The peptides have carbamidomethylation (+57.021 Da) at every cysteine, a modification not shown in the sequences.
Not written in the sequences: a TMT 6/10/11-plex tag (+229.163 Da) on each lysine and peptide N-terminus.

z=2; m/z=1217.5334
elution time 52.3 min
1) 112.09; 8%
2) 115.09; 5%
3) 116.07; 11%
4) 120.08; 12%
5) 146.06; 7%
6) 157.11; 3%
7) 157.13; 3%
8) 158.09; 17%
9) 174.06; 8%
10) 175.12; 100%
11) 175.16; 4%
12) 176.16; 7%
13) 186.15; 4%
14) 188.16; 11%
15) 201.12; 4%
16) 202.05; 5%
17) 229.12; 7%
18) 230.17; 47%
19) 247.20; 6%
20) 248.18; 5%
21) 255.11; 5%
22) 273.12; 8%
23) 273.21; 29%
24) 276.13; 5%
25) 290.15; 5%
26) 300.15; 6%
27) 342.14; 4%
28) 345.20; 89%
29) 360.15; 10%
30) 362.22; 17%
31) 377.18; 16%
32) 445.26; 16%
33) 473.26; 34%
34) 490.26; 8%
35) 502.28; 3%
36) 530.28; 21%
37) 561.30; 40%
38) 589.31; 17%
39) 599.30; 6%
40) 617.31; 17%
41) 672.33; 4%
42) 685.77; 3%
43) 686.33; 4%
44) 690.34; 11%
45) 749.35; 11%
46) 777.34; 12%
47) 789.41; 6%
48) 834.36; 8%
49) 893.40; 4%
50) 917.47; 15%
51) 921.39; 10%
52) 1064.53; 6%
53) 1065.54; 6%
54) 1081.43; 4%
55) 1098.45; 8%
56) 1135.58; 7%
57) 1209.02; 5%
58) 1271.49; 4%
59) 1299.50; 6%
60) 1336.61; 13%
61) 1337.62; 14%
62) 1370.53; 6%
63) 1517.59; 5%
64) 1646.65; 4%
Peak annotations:
175.12	y1 +R
290.15	y2 +D
377.18	y3 +S
490.26	y4 +I
561.30	y5 +A
690.34	y6 +E
789.41	y7 +V
917.47	y9 +GA
1064.53	y10 +F
1135.58	y11 +A
345.20	b1 +D
473.26	b2 +Q
530.28	b3 +G
617.31	b4 +S
777.34	b5 +C
834.36	b6 +G
921.39	b7 +S
1081.43	b8 +C
1299.50	b9 +W[Dioxidation]
1370.53	b10 +A
1517.59	b11 +F
157.11	y1-H2O
158.09	y1-NH3
273.12	y2-NH3
360.15	y3-NH3
672.33	y6-H2O
1336.61	y12-NH3
599.30	b4-H2O
445.26	a2
502.28	a3
589.31	a4
749.35	a5
893.40	a7
1271.49	a9
1209.02	precursor-NH3++
201.12	internal-IS
229.12	internal-VE
276.13	internal-AFG
300.15	internal-AVE
112.09	Imm-R-NH3
120.08	Imm-F
230.17	tag ion
1065.54	y10 isotope
1337.62	y12-NH3 isotope
Likeliest peptide: DQGSCGSCW[Dioxidation]AFGAVEAISDR - probable
Monoisotopic mass: 2433.0528 Da
Mass error: -0.2 ppm
Matched intensity: 81%
Cleavages seen: 18 of 19
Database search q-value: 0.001
Precursor neutral mass: 2433.052 Da
Order not shown by the fragments: G12-A13

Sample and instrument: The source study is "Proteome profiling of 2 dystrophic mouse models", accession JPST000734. Organism: Mus musculus. Experimental condition: strain: C57BL/6 background; material: tibialis anterior muscle; health: mixed: healthy and Duchenne muscular dystrophy models; time: 16 weeks of age; multiplexed genotypes: wild type, mdx, mdx52 (3 mice each); fraction: IEF fraction 10. Protein digestion was performed with trypsin. Instrument used: Q Exactive. Fragmentation used: HCD.